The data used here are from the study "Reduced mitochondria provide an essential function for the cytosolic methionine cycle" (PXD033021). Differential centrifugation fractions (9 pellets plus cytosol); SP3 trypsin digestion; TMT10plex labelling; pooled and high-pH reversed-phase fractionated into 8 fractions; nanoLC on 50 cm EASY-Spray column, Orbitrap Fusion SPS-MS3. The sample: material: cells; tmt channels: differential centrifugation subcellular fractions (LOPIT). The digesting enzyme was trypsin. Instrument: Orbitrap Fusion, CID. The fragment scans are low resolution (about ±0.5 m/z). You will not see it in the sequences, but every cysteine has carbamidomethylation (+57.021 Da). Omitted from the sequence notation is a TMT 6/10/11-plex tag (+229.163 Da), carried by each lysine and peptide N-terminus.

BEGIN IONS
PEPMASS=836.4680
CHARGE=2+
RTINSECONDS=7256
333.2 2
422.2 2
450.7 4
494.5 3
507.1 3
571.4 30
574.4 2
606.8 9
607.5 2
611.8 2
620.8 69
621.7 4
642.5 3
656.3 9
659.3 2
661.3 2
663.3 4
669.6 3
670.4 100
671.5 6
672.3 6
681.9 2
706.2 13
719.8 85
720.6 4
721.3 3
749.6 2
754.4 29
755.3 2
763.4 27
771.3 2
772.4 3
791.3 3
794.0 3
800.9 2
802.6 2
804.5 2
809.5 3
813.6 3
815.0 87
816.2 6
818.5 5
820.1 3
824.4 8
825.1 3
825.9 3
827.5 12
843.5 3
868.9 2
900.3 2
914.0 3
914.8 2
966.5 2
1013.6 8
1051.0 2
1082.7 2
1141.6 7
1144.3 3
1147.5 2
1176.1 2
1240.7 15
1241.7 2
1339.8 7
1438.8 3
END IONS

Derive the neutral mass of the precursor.
Neutral mass: 1670.921 Da; formula: (m/z − 1.00728) × 2.

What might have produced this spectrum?
LFTDHGLQVVVSQ (99%)

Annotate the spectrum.
670.4 b10++; 719.8 b11++; 620.8 b9++; 571.4 b8++; 754.4 y7-H2O; 763.4 b12++; 1240.7 b9; 827.5 p-H2O++; 656.3 y12-H2O++; 1013.6 b7; 1339.8 b10; 1141.6 b8; 1438.8 b11; 772.4 y7; 843.5 b5; 900.3 b6; 966.5 y9; 1241.7 b9 isotope; 755.3 y7-H2O isotope; 333.2 y3

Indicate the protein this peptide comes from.
Aspartate aminotransferase (PAPYR_930, A0ABQ8UXL7), residues 243 to 255.